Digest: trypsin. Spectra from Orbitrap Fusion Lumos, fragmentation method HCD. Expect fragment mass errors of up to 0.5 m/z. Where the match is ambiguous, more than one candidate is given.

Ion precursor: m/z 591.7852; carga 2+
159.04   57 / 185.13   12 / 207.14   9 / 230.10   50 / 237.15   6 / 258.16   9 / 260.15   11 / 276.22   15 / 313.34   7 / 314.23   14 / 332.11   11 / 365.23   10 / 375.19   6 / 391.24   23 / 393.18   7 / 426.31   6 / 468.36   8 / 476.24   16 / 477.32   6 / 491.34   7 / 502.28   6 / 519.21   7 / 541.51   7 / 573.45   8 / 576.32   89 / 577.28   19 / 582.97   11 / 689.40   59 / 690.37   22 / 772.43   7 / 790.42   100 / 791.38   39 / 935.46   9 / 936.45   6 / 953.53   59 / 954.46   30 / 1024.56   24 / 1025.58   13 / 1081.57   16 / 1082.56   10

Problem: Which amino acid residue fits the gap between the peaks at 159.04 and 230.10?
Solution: Difference 71.06, in line with alanine (A) (residue mass 71.04).

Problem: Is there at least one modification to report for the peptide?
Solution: No, none to report.

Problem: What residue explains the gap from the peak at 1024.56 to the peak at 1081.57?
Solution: Between the peaks lies a gap of 57.01, matching glycine (G), for which the residue mass is 57.02.

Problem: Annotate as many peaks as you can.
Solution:
b2 159.04
b3 230.10
y2-H2O 258.16
y2 276.22
a4 365.23
b4-H2O 375.19
y3 391.24
b4 393.18
y8-H2O²⁺ 468.36
b5-H2O 476.24
y4-NH3 502.28
y4 519.21
y10²⁺ 541.51
y5 576.32
y5 iso1 577.28
prec-H2O²⁺ 582.97
y6 689.40
y6 iso1 690.37
y7-H2O 772.43
y7 790.42
y7 iso1 791.38
y8-H2O 935.46
y8 953.53
y8 iso1 954.46
y9 1024.56
y9 iso1 1025.58
y10 1081.57
y10 iso1 1082.56

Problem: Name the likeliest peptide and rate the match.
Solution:
  TGAYTIGQDEK: 0.99

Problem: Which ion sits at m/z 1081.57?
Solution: For m/z 1081.57, the assignment is y10: the last 10 residues (GAYTIGQDEK), charge 1+.

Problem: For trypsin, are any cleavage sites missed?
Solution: There are none.

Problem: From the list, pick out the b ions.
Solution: b2, b3 and b4.

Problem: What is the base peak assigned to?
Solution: m/z: 790.42 | Ion: y7 | Description: the last 7 residues (TIGQDEK), charge 1+